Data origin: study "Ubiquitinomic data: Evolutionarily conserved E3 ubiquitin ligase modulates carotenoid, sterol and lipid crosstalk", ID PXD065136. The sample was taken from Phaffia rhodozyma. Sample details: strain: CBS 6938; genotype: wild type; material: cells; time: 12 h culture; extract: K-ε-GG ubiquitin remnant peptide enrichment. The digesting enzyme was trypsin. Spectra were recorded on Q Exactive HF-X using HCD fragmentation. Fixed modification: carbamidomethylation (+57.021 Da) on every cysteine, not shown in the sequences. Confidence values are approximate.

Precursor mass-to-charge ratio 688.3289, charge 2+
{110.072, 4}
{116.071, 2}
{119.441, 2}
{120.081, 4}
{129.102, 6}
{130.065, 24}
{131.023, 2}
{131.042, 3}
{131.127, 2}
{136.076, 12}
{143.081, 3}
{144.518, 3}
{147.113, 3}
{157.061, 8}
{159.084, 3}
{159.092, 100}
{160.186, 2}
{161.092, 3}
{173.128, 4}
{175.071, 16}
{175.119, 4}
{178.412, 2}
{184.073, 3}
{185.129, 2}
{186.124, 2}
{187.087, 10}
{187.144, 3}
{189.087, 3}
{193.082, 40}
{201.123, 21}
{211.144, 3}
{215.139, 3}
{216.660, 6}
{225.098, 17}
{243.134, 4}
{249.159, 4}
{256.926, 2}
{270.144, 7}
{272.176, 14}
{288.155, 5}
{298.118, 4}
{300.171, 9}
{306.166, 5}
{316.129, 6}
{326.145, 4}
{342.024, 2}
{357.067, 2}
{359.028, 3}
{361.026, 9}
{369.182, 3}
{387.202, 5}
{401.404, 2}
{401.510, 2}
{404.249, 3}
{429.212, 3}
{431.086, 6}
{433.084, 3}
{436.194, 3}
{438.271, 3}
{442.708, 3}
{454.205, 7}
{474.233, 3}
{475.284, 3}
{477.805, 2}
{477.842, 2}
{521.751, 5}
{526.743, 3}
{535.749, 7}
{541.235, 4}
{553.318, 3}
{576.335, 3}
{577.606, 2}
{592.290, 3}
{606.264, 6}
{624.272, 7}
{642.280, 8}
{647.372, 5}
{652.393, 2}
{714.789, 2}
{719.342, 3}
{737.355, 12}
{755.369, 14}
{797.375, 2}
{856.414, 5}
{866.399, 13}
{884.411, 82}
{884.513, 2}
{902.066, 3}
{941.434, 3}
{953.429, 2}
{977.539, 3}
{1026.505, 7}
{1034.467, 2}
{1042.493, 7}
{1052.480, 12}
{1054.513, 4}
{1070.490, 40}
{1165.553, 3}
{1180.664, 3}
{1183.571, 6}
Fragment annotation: 193.082 = y2, 306.166 = y3, 225.098 = b2, 326.145 = b3, 454.205 = b4, 541.235 = b5, 642.280 = b6, 755.369 = b7, 884.411 = b8, 442.708 = b8++, 1070.490 = b9, 535.749 = b9++, 1183.571 = b10, 592.290 = b10++, 175.071 = y2-H2O, 288.155 = y3-H2O, 474.233 = y4-H2O, 436.194 = b4-H2O, 624.272 = b6-H2O, 737.355 = b7-H2O, 369.182 = b7-H2O++, 866.399 = b8-H2O, 1052.480 = b9-H2O, 526.743 = b9-H2O++, 1165.553 = b10-H2O, 856.414 = a8, 1042.493 = a9, 161.092 = int ST-CO, 173.128 = int LS-CO, 187.144 = int TL-CO, 189.087 = int ST, 201.123 = int LS, 215.139 = int TL, 243.134 = int LE, 272.176 = int WL-CO, 298.118 = int EW-H2O, 300.171 = int WL, 316.129 = int EW, 387.202 = int WLS, 429.212 = int LEW, 110.072 = immonium H, 159.092 = immonium W
Sequences that fit: {"SHTQSTLEWLSS": 0.99}
PTMs: none | Formula: C59H90N16O22 | Intensity explained: 69% | Bonds covered: 9 of 11 | Protein: Pyruvate kinase (A0A0F7SM74) | Protein positions: 6-17 | Precursor neutral mass: 1374.643 Da | Peptide ends: one end was not made by the enzyme